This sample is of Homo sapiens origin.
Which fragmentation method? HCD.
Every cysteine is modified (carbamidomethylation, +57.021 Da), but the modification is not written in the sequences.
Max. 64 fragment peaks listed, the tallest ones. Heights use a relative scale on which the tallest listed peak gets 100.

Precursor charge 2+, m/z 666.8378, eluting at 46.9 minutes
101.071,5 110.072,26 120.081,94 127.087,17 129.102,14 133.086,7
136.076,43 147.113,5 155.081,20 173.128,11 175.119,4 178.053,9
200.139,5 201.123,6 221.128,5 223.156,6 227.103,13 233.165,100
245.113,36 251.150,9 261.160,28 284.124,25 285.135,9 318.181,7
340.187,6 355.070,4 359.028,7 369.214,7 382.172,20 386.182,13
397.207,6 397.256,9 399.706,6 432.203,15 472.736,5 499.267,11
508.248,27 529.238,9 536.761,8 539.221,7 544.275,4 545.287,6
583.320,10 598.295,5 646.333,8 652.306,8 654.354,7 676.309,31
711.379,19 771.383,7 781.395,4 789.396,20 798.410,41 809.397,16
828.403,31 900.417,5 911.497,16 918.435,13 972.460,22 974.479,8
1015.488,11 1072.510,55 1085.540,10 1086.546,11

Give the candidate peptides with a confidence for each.
1) FLGPEIFFHPE - near certain

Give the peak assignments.
245.113 is y2, 382.172 is y3, 529.238 is y4, 676.309 is y5, 789.396 is y6, 918.435 is y7, 1015.488 is y8, 508.248 is y8^2, 1072.510 is y9, 536.761 is y9^2, 261.160 is b2, 318.181 is b3, 544.275 is b5, 227.103 is y2-18, 771.383 is y6-18, 900.417 is y7-18, 233.165 is a2, 127.087 is int GP-28, 155.081 is int GP, 284.124 is int GPE, 285.135 is int FH, 340.187 is int PEI, 397.207 is int LGPE, 432.203 is int FFH, 545.287 is int IFFH, 110.072 is imm H, 120.081 is imm F

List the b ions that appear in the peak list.
b2, b3 and b5.

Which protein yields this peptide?
Actin-related protein 3C (ACTR3C, Q9C0K3), residues 147 to 157 (shared; other genes: 2).

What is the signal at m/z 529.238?
m/z 529.238, ion y4, the last 4 residues (FHPE), charge 1+.

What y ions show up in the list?
y2, y3, y4, y5, y6, y7, y8 and y9.